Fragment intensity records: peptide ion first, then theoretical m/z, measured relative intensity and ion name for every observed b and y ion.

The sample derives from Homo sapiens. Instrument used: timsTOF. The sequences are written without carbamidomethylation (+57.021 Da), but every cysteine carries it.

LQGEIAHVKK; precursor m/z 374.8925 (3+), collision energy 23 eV
	299.171 -- 362 b3
	374.276 -- 316 y3
	428.214 -- 196 b4
	441.264 -- 587 y8^2+
	488.782 -- 645 b9^2+
	505.293 -- 366 y9^2+
	511.335 -- 999 y4
	541.298 -- 300 b5
	582.372 -- 383 y5
	695.456 -- 329 y6
	824.499 -- 121 y7
	881.520 -- 433 y8

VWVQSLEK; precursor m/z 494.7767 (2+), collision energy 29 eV
	276.155 -- 148 y2
	286.155 -- 148 b2
	385.223 -- 217 b3
	389.239 -- 185 y3
	476.271 -- 521 y4
	600.314 -- 111 b5
	604.330 -- 139 y5
	703.398 -- 999 y6
	713.398 -- 263 b6
	889.478 -- 406 y7

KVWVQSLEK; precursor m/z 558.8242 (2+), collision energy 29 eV
	228.171 -- 73 b2
	276.155 -- 170 y2
	389.239 -- 155 y3
	414.250 -- 88 b3
	476.271 -- 205 y4
	513.318 -- 84 b4
	604.330 -- 255 y5
	641.377 -- 40 b5
	703.398 -- 540 y6
	728.409 -- 145 b6
	841.493 -- 115 b7
	889.478 -- 999 y7
	970.536 -- 110 b8
	988.546 -- 477 y8

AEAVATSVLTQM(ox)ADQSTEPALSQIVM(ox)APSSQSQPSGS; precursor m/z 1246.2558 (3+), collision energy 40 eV
	347.156 -- 820 y4
	371.193 -- 539 b4
	562.247 -- 696 y6
	729.378 -- 718 b8
	777.337 -- 898 y8
	943.509 -- 999 b10
	961.422 -- 629 y10
	1032.459 -- 763 y11
	1179.495 -- 808 y12
	1218.604 -- 505 b12
	1289.641 -- 157 b13
	1519.706 -- 573 y15

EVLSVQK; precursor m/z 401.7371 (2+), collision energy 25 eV
	229.118 -- 216 b2
	275.171 -- 407 y2
	374.240 -- 275 y3
	461.272 -- 999 y4
	574.356 -- 446 y5
	673.424 -- 209 y6

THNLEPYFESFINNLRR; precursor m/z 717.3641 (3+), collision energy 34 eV
	239.114 -- 213 b2
	353.157 -- 287 b3
	466.241 -- 401 b4
	510.291 -- 276 y8^2+
	558.347 -- 150 y4
	574.812 -- 172 y9^2+
	595.283 -- 254 b5
	648.346 -- 507 y10^2+
	778.404 -- 596 y12^2+
	785.474 -- 63 y6
	842.926 -- 210 y13^2+
	855.400 -- 124 b7
	899.468 -- 246 y14^2+
	932.542 -- 89 y7
	956.489 -- 999 y15^2+
	988.487 -- 279 b16^2+
	1025.019 -- 190 y16^2+
	1148.617 -- 66 y9
	1218.543 -- 155 b10

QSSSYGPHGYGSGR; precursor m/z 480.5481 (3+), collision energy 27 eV
	319.172 -- 402 y3
	367.172 -- 454 y7^2+
	376.194 -- 355 y4
	415.699 -- 545 y8^2+
	444.210 -- 999 y9^2+
	525.741 -- 411 y10^2+
	539.257 -- 298 y5
	569.257 -- 169 y11^2+
	596.279 -- 260 y6
	612.773 -- 566 y12^2+
	656.289 -- 420 y13^2+
	733.338 -- 255 y7
	830.390 -- 225 y8
	887.412 -- 186 y9

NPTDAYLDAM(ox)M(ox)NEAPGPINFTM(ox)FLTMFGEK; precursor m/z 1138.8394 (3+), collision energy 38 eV
	428.178 -- 388 b4
	480.245 -- 611 y4
	499.215 -- 358 b5
	611.286 -- 515 y5
	662.278 -- 783 b6
	712.333 -- 425 y6
	741.344 -- 440 y12^2+
	775.362 -- 515 b7
	874.923 -- 820 y15^2+
	890.389 -- 75 b8
	923.449 -- 999 y16^2+
	958.968 -- 649 y17^2+
	961.426 -- 276 b9
	1023.489 -- 611 y18^2+
	1108.462 -- 515 b10
	1119.521 -- 89 y9
	1367.637 -- 350 y11
	1369.540 -- 261 b12
	1481.680 -- 663 y12
	1498.583 -- 574 b13
	1569.620 -- 194 b14

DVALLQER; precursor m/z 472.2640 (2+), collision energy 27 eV
	215.103 -- 476 b2
	304.162 -- 389 y2
	399.224 -- 623 b4
	432.220 -- 999 y3
	545.304 -- 831 y4
	658.388 -- 630 y5
	729.425 -- 952 y6

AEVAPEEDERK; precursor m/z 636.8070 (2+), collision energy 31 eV
	300.155 -- 999 b3
	371.193 -- 716 b4
	432.257 -- 575 y3
	676.326 -- 500 y5
	805.369 -- 508 y6
	902.421 -- 782 y7
	973.458 -- 408 y8
	1072.527 -- 841 y9

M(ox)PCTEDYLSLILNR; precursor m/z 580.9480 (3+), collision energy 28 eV
	402.246 -- 410 y3
	506.174 -- 434 b4
	515.330 -- 669 y4
	628.414 -- 311 y5
	635.216 -- 462 b5
	715.446 -- 999 y6
	750.243 -- 787 b6
	828.530 -- 363 y7
	913.307 -- 452 b7
	1026.391 -- 283 b8
	1113.423 -- 250 b9
	1226.507 -- 160 b10

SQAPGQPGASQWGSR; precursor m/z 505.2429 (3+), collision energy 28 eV
	287.135 -- 878 b3
	319.172 -- 797 y3
	473.230 -- 999 y9^2+
	505.252 -- 898 y4
	569.268 -- 676 b6
	633.310 -- 212 y5
	720.342 -- 777 y6
	794.379 -- 464 b9
	848.401 -- 767 y8
	881.411 -- 878 b10
	945.454 -- 747 y9
	1130.534 -- 676 y11